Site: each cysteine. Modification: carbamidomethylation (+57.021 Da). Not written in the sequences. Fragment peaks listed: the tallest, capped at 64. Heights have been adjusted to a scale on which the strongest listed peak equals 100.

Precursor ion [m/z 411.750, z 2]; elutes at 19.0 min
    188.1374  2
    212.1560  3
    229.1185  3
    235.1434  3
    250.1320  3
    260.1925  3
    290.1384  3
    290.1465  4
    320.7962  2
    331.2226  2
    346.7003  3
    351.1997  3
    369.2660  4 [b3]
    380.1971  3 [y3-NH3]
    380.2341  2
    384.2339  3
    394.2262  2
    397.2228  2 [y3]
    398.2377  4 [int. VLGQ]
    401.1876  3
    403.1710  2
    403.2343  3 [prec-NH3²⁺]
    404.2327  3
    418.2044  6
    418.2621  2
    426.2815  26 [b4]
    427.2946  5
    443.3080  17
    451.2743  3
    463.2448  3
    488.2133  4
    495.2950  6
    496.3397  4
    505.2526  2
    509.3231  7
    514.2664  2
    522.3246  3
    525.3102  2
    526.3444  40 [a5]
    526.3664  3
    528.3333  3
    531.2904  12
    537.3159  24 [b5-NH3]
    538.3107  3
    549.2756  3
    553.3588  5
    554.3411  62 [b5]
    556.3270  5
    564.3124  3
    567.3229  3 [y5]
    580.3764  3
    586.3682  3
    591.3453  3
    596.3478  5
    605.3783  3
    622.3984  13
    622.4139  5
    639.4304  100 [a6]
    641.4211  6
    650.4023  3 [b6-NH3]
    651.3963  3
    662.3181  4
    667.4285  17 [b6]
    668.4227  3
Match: RVLGQLH (0.95)
Matched intensity: 59%
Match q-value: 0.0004
Stretches of unproven order: R1-V2

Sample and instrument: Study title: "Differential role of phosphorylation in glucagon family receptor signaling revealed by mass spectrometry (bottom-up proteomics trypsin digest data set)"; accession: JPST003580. The sample is from Homo sapiens. The sample: strain: FreeStyle 293-F; material: cells; treatment: glucagon (1-29); dose: 1 µM; time: 10 min. Proteolysis was carried out with trypsin.